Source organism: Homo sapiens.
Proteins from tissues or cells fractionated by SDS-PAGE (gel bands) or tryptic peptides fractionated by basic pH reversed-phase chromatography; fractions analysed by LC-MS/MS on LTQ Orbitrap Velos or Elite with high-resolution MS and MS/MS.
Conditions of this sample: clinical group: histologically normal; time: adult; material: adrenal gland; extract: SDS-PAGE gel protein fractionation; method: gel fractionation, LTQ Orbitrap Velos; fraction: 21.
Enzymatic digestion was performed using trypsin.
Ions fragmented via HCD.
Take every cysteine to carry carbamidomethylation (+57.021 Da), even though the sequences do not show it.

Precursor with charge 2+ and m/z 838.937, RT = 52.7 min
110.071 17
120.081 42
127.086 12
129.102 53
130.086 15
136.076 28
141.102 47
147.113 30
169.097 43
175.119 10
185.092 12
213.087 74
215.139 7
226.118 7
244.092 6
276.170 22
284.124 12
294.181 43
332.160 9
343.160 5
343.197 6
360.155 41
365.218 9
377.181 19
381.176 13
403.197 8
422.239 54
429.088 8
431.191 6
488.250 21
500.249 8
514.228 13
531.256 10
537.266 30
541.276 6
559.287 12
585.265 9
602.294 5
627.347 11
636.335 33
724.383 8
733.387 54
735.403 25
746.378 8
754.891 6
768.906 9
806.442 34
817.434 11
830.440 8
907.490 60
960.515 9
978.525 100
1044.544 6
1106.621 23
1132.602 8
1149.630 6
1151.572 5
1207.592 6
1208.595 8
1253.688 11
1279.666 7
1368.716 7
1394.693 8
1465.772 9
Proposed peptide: [Carbamyl]-PAPDFKATAVVDGAFK 99%
Modifications: carbamylation on the N-terminus; Bond coverage: 15 of 15; Protein's organism: Homo sapiens; Order not shown by the fragments: none
Interpreted peaks: 147.113 = y1 | 294.181 = y2 | 365.218 = y3 | 422.239 = y4 | 537.266 = y5 | 636.335 = y6 | 735.403 = y7 | 806.442 = y8 | 907.490 = y9 | 978.525 = y10 | 1106.621 = y11 | 1253.688 = y12 | 627.347 = y12 2+ | 1368.716 = y13 | 1465.772 = y14 | 733.387 = y14 2+ | 768.906 = y15 2+ | 129.102 = y1-H2O | 130.086 = y1-NH3 | 276.170 = y2-H2O | 960.515 = y10-H2O | 724.383 = y14-H2O 2+ | 141.102 = int. AP-CO | 169.097 = int. AP | 185.092 = int. PD-CO | 213.087 = int. PD | 244.092 = int. DGA | 284.124 = int. APD | 343.160 = int. VDGA | 343.197 = int. ATAV | 360.155 = int. PDF | 431.191 = int. APDF | 488.250 = int. PDFK | 559.287 = int. PDFKA | 120.081 = F immonium